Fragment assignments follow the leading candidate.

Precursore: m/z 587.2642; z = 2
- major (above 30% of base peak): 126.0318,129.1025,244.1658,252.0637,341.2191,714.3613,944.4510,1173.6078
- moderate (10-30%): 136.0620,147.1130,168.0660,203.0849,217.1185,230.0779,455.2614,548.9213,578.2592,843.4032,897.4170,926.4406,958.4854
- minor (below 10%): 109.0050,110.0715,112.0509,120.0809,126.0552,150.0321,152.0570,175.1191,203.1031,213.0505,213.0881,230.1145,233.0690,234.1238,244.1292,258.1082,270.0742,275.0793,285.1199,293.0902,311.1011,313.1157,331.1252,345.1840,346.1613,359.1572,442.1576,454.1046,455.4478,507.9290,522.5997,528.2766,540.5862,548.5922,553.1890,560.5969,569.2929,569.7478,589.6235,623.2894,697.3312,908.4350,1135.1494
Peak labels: 147.11 (y1), 244.17 (y2), 341.22 (y3), 455.26 (y4), 714.36 (y6), 843.40 (y7), 944.45 (y8), 230.08 (b2), 331.13 (b3), 129.10 (y1-H2O), 697.33 (y6-NH3), 926.44 (y8-H2O), 213.05 (b2-NH3), 313.12 (b3-H2O), 442.16 (b4-H2O), 578.26 (precursor-H2O++), 230.11 (internal-EQ-CO), 258.11 (internal-EQ), 359.16 (internal-TEQ)
Top candidate: DNTEQMNPPK - 0.99
PTMs: none
Elemental formula: C47H76N14O19S
Calculated mass: 1172.5132 Da
Share of listed intensity explained: 48%
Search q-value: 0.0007
Residues whose order the peaks leave open: D1-N2, Q5-M6

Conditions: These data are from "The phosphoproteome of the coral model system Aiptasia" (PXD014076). This one is from Exaiptasia diaphana. Conditions of this sample: material: whole anemones; extract: TiO2 phosphopeptide enrichment after high pH fractionation. Digestion protease: trypsin. Fragments with a clear isotope pattern were recalculated as singly charged ions.